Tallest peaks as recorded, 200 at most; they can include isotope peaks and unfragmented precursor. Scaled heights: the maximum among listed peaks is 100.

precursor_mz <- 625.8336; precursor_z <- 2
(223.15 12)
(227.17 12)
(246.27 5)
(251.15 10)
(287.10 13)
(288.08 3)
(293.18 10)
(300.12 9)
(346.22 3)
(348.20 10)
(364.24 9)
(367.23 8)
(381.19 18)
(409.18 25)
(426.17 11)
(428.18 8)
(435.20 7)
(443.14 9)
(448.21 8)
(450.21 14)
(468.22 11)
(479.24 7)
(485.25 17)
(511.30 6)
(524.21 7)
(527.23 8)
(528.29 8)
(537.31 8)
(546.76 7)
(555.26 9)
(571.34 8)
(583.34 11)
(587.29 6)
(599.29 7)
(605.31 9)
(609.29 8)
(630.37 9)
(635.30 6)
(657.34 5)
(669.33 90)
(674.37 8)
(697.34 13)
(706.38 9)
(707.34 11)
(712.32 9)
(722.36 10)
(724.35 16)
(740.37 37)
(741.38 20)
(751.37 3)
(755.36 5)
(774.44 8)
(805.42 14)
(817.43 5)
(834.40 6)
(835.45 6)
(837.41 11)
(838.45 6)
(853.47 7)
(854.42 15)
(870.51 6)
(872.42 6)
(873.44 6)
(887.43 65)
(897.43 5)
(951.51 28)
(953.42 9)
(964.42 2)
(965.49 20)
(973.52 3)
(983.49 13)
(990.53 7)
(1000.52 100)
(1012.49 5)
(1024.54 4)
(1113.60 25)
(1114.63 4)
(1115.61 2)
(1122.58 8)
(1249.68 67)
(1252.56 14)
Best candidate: HIIFAPSSHNK (99%)
Elemental formula: C57H87N17O15
Error: -3.3 ppm
Share of listed intensity explained: 42%
Cleavages seen: 7 of 10
Order not shown by the fragments: P6-S7, S8-H9, N10-K11
Peak annotations: 223.15 (a2); 251.15 (b2); 346.22 (b3-H2O); 364.24 (b3); 381.19 (y3-NH3); 426.17 (int SSHN); 468.22 (y4-NH3); 485.25 (y4); 511.30 (b4); 669.33 (y6); 722.36 (y7-H2O); 740.37 (y7); 835.45 (b8-H2O); 887.43 (y8); 983.49 (y9-NH3); 990.53 (b9); 1000.52 (y9); 1113.60 (y10)

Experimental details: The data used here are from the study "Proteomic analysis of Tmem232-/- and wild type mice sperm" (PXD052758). Sampled organism(s): Mus musculus. Conditions of this sample: material: sperm from caudal epididymis; time: 8 weeks old; multiplexed genotypes: Tmem232 knockout and wild type. The protease used was trypsin. Mass spectrometer: timsTOF Pro. Fragments with a clear isotope pattern were recalculated as singly charged ions.